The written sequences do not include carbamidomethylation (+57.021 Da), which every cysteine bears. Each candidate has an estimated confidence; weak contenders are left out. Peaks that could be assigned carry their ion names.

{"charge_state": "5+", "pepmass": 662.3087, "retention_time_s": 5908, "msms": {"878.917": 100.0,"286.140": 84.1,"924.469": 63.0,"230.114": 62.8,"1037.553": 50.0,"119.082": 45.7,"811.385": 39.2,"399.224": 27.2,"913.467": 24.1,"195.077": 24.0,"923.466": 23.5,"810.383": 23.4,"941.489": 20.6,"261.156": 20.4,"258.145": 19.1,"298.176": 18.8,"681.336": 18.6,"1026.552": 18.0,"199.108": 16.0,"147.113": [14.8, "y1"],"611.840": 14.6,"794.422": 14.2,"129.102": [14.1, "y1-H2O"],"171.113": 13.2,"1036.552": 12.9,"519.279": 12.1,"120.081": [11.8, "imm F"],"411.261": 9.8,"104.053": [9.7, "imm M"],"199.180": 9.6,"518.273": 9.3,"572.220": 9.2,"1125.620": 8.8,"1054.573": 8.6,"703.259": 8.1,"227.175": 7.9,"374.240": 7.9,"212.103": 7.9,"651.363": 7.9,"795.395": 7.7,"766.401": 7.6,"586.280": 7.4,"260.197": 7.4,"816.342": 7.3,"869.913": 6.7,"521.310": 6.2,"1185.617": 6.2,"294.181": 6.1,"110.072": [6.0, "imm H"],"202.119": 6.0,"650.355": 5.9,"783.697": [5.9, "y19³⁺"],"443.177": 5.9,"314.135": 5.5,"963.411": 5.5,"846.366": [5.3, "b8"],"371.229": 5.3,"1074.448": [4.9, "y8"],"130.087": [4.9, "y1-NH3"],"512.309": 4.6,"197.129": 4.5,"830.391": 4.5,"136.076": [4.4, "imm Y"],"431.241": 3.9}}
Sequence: MADKDGDLIATKEEFTAFLHPEEYDYMK
How sure: possible, 60%
Close rivals: none of these [possible, 40%]
Observed mass: 3306.507 Da
Another precursor seems to contribute: DGIILCEFINK [z=2] - 261.16 (y2) | 286.14 (b3) | 374.24 (y3) | 399.22 (b4) | 512.31 (b5) | 521.31 (y4) | 650.36 (y5) | 810.38 (y6) | 923.47 (y7) | 1036.55 (y8)

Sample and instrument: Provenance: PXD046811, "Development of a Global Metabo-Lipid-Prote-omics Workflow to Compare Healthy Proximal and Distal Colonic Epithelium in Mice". Sample species: Mus musculus. Recorded for this sample: genotype: wild type; health: healthy. Digest: trypsin. Mass spectrometer: Q Exactive HF-X. Fragmentation method: HCD.